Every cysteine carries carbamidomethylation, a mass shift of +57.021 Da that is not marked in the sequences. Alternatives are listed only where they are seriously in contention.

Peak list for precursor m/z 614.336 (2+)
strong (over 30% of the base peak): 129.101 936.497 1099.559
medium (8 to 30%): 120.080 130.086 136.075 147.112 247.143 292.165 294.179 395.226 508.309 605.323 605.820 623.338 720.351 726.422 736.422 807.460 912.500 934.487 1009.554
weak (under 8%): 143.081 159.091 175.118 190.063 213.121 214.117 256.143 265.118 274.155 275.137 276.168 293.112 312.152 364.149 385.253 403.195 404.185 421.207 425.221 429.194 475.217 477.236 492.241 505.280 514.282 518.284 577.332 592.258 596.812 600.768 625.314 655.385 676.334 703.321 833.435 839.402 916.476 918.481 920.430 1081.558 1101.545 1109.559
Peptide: KYEAIDLTFK
P(correct): 99%
Mods: none | Chemical formula: C58H90N12O17 | Theoretical neutral mass: 1226.6547 Da | Backbone bonds with an ion: 9 of 9 | Neutral mass: 1226.657 Da | Order not shown by the fragments: none
Annotation: 120.08 = imm F, 129.10 = y1-18, 130.09 = y1-17, 136.08 = imm Y, 147.11 = y1, 265.12 = YE-28 internal, 274.16 = b2-18, 275.14 = b2-17, 276.17 = y2-18, 292.17 = b2, 293.11 = YE internal, 294.18 = y2, 364.15 = YEA internal, 395.23 = y3, 403.20 = b3-18, 404.19 = b3-17, 421.21 = b3, 429.19 = EAID internal, 475.22 = b4-17, 492.24 = b4, 508.31 = y4, 577.33 = a5, 605.32 = b5, 605.82 = precursor-17^2, 623.34 = y5, 703.32 = b6-17, 720.35 = b6, 736.42 = y6, 807.46 = y7, 833.44 = b7, 916.48 = b8-18, 918.48 = y8-18, 934.49 = b8, 936.50 = y8, 1081.56 = b9, 1099.56 = y9

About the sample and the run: The sample originates from Caenorhabditis elegans. Recorded for this sample: material: embryos; treatment: heat stress (26 °C); extract: GFP-Trap immunoprecipitation. The digest was prepared with trypsin. Instrument: Orbitrap Exploris 480 (fragmentation by HCD).